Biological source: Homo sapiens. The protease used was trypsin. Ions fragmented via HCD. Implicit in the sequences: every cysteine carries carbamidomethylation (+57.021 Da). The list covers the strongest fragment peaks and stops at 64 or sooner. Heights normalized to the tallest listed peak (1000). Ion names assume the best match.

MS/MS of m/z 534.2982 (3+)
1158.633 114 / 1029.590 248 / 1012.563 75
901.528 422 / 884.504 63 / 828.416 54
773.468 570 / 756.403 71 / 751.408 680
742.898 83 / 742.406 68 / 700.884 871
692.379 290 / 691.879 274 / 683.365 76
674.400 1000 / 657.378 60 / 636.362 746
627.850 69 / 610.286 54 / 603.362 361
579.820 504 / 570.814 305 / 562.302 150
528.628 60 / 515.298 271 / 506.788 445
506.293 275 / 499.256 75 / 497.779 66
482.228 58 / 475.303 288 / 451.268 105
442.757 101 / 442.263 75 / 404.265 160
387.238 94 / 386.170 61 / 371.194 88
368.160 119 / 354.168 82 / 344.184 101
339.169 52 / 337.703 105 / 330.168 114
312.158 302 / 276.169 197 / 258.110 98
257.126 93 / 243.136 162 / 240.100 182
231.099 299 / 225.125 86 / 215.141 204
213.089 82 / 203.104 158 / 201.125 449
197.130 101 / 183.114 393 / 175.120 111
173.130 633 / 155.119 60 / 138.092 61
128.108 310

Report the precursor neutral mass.
By the relation M = (m/z − 1.00728) × 3, M is 1599.873 Da.

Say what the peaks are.
674.400: y6, 700.884: y12++, 636.362: y11++, 751.408: y13++, 173.130: a2, 773.468: y7, 579.820: y10++, 201.125: b2, 506.788: y9-NH3++, 901.528: y8, 183.114: b2-H2O, 603.362: y5, 570.814: y10-H2O++, 312.158: b3-H2O, 231.099: TE internal, 692.379: y12-H2O++ 13C, 475.303: y4, 506.293: y9-H2O++, 691.879: y12-H2O++, 515.298: y9++, 1029.590: y9, 215.141: EL-CO internal, 276.169: y2, 240.100: EQ-H2O internal, 243.136: EL internal, 404.265: y3, 203.104: TE-CO internal, 368.160: EQQ-H2O internal, 1158.633: y10, 330.168: b3, 175.120: y1, 337.703: y6++, 451.268: y8++, 344.184: TEL internal, 442.757: y8-NH3++, 258.110: EQ internal, 387.238: y7++, 257.126: QQ internal, 371.194: LEQ internal, 225.125: EL-H2O internal, 742.898: y13-NH3++, 213.089: TE-H2O internal, 1012.563: y9-NH3, 499.256: LEQQ internal, 442.263: y8-H2O++, 627.850: y11-NH3++, 742.406: y13-H2O++, 884.504: y8-NH3, 386.170: EQQ internal, 657.378: y6-NH3, 528.628: precursor-NH3+++, 828.416: b7

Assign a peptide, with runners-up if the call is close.
VTELEQQVAQAKTR (very high)

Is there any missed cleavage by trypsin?
The enzyme failed to cut after K12, giving a count of 1.

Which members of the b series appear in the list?
b2, b3 and b7.

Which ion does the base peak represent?
m/z: 674.400 | Ion: y6 | Description: the last 6 residues (AQAKTR), charge 1+